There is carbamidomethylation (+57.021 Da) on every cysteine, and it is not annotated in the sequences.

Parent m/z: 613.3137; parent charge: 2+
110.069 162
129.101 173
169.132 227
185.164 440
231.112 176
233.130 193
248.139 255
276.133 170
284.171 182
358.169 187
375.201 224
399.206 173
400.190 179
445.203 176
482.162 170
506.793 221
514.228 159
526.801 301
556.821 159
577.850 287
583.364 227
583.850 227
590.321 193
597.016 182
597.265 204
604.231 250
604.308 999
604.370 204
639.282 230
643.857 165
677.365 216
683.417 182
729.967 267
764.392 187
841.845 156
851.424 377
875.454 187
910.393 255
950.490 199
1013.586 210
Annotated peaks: 590.321 -> y5+, 677.365 -> y6+ +S, 764.392 -> y7+ +S, 851.424 -> y8+ +S, 950.490 -> y9+ +V, 276.133 -> b2+ +QF, 375.201 -> b3+ +V, 358.169 -> b3-NH3+, 445.203 -> b4-NH3+, 248.139 -> a2+, 604.308 -> precursor-H2O++
Proposed sequence: QFVSSSTTVNR (prob. 0.99)
Formula: C51H84N16O19 | Bonds covered: 5 of 10 | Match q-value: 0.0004

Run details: Proteins were proteolysed with trypsin. Tandem mass spectra were obtained by HCD.